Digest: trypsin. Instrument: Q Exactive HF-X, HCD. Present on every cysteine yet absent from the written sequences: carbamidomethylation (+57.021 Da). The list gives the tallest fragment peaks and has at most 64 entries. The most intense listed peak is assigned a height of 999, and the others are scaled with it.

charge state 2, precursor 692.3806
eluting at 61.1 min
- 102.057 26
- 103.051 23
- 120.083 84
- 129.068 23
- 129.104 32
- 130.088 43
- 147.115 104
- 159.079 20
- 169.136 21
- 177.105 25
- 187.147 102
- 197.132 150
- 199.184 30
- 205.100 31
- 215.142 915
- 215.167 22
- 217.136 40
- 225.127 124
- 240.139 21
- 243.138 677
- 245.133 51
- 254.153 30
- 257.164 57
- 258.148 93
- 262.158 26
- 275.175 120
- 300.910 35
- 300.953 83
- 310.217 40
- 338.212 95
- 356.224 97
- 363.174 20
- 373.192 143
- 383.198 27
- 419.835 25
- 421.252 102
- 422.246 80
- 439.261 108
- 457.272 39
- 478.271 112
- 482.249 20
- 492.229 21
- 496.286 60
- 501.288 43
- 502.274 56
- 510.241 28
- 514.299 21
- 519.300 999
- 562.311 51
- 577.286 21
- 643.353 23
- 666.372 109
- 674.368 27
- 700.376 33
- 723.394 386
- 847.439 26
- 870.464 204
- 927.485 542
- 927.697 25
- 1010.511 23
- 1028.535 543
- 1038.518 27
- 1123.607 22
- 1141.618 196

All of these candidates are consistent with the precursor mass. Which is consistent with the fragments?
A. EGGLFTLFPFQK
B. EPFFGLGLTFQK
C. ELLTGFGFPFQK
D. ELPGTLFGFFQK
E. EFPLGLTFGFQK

Option C. Matching b and y ions: 5 for A, 3 for B, 13 for C, 5 for D and 3 for E.

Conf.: confident, 99%
Fragment ions:
147.115,y1 +K
275.175,y2 +Q
422.246,y3 +F
519.300,y4 +P
666.372,y5 +F
723.394,y6 +G
870.464,y7 +F
927.485,y8 +G
1028.535,y9 +T
1141.618,y10 +L
243.138,b2 +EL
356.224,b3 +L
457.272,b4 +T
514.299,b5 +G
129.104,y1-18
130.088,y1-17
257.164,y2-18
258.148,y2-17
501.288,y4-18
502.274,y4-17
1123.607,y10-18
562.311,y10-18^2
225.127,b2-18
338.212,b3-18
439.261,b4-18
496.286,b5-18
643.353,b6-18
700.376,b7-18
847.439,b8-18
102.057,a1
215.142,a2
159.079,int. TG
177.105,int. GF-28
205.100,int. GF
217.136,int. FP-28
245.133,int. FP
363.174,int. TGFG
373.192,int. PFQ
120.083,immonium F